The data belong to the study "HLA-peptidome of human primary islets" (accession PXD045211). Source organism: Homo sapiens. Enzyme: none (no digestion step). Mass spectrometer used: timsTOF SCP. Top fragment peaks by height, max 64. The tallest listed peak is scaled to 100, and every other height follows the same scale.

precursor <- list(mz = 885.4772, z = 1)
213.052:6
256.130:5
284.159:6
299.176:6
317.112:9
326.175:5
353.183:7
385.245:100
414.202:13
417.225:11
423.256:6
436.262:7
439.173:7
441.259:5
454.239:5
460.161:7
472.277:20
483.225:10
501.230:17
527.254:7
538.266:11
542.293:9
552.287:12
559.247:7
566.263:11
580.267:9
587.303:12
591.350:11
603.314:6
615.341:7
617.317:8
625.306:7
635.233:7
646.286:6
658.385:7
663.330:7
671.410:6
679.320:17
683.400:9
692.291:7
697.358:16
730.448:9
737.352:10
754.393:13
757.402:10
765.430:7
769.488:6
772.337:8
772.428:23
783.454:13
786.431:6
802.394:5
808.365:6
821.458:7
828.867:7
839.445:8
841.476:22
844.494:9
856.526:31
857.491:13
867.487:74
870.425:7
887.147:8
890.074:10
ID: ALNDSPVGL
Probability correct: 99%
Alternative assignments: none in contention
Calculated monoisotopic mass: 884.4603 Da; Error: +10.8 ppm; Share of listed intensity explained: 41%; Bond coverage: 5 of 8; Protein: Epoxide hydrolase 1 (EPHX1, P07099); Protein positions: 313-321; Measured neutral mass: 884.470 Da
Identified fragments: [(385.245, "y4"), (472.277, "y5 +S"), (587.303, "y6 +D"), (299.176, "b3 +ALN"), (414.202, "b4 +D"), (501.230, "b5 +S"), (697.358, "b7 +PV"), (754.393, "b8 +G"), (483.225, "b5-H2O"), (580.267, "b6-H2O"), (737.352, "b8-NH3"), (867.487, "precursor-H2O"), (284.159, "int. SPV"), (317.112, "int. NDS")]